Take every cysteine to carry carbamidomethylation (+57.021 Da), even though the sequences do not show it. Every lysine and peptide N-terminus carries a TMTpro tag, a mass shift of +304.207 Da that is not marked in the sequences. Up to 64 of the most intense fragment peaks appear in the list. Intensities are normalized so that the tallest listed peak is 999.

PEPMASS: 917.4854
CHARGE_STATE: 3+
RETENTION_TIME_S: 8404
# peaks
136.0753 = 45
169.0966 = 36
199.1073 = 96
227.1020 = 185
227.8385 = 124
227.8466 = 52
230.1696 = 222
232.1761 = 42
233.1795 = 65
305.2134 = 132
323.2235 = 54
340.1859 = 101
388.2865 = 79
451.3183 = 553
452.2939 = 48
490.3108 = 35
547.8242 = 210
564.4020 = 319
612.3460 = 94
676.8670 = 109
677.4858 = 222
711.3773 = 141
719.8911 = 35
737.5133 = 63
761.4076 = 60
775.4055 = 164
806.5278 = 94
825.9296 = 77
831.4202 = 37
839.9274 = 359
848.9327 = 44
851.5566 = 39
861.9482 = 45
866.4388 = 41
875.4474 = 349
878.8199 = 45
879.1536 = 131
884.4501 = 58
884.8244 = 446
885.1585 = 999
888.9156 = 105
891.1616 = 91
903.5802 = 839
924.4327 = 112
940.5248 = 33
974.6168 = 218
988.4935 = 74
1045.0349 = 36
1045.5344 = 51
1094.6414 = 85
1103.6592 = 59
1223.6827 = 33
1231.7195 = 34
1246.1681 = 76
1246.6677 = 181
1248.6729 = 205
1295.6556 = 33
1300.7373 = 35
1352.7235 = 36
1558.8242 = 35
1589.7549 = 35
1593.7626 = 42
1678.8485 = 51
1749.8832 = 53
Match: KNQDEES[Phospho]QEAPELLK
Est. probability: 99%
Other possibilities: none found
Modifications: phosphorylation on S7
Monoisotopic mass: 2749.4357 Da
Precursor error: -0.5 ppm
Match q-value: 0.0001
Protein match: ATP-binding cassette sub-family F member 1 (ABCF1, Q8NE71)
Species: Homo sapiens
Observed mass: 2749.434 Da
Order taken from the database: none
Peak assignments:
* 885.1585 = p-H3PO4^3 M+1
* 903.5802 = y5
* 451.3183 = y1
* 884.8244 = p-H3PO4^3
* 839.9274 = b9-H3PO4^2
* 875.4474 = b10-H3PO4^2
* 564.4020 = y2
* 677.4858 = y3
* 974.6168 = y6
* 547.8242 = b4^2
* 227.1020 = internal PE
* 775.4055 = b8-H3PO4^2
* 711.3773 = b7-H3PO4^2
* 305.2134 = intact tag
* 924.4327 = b10^2
* 676.8670 = b6^2
* 888.9156 = b9^2
* 340.1859 = internal PEL
* 199.1073 = internal PE-CO
* 612.3460 = b5^2
* 806.5278 = y4
* 1094.6414 = b4
* 988.4935 = b12-H3PO4^2
* 737.5133 = b1
* 1103.6592 = y7
* 1749.8832 = b10-H3PO4
* 1045.5344 = b13-H3PO4^2 M+1
* 1678.8485 = b9-H3PO4
* 452.2939 = y5^2
* 851.5566 = b2
* 1045.0349 = b13-H3PO4^2
* 169.0966 = internal AP
* 1352.7235 = b6
* 490.3108 = b3^2
* 1558.8242 = y11-H3PO4
* 1300.7373 = y9-H3PO4
* 1231.7195 = y8
* 1223.6827 = b5

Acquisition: The sample derives from Homo sapiens. Peptides were produced with trypsin as the protease. The fragmentation method was HCD.